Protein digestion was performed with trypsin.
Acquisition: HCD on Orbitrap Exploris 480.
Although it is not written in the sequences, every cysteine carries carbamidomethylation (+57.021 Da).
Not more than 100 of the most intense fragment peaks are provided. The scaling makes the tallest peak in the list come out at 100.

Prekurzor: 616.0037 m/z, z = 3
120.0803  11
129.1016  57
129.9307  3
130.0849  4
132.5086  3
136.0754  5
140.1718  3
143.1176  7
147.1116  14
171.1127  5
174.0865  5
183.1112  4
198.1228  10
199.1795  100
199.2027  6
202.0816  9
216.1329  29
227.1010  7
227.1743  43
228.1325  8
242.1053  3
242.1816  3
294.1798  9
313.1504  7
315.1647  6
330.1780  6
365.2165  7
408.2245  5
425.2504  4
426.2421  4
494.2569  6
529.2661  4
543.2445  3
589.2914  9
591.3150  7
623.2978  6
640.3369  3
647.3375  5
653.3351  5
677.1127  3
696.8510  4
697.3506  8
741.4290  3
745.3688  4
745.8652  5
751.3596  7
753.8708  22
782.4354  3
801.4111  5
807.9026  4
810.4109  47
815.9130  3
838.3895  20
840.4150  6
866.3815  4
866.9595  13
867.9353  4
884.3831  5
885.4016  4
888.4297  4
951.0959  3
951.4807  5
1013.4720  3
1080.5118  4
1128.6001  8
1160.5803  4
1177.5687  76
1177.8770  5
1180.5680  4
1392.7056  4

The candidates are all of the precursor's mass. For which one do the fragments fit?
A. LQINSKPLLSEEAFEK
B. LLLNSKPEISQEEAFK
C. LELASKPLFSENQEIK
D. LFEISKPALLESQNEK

Option: B; peptide: LLLNSKPEISQEEAFK. Matched b and y ions per candidate: 4 for A, 19 for B, 2 for C and 3 for D.

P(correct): 0.99
Fragment ions: {"120.08": "immonium F", "129.10": "y1-H2O", "130.08": "y1-NH3", "147.11": "y1", "174.09": "int. NS-CO", "183.11": "y3++", "198.12": "int. SK-H2O", "199.18": "a2", "202.08": "int. NS", "216.13": "int. SK", "227.10": "int. PE", "227.17": "b2", "228.13": "int. LN", "294.18": "y2", "315.16": "int. LNS", "330.18": "int. NSK", "365.22": "y3", "494.26": "y4", "589.29": "y10++", "623.30": "y5", "653.34": "y11++", "696.85": "y12++", "745.37": "y13-NH3++", "745.87": "y13-NH3++ isotope", "751.36": "y6", "753.87": "y13++", "801.41": "y14-H2O++", "810.41": "y14++", "838.39": "y7", "866.96": "y15++", "951.48": "y8", "1080.51": "y9", "1177.57": "y10", "1392.71": "y12"}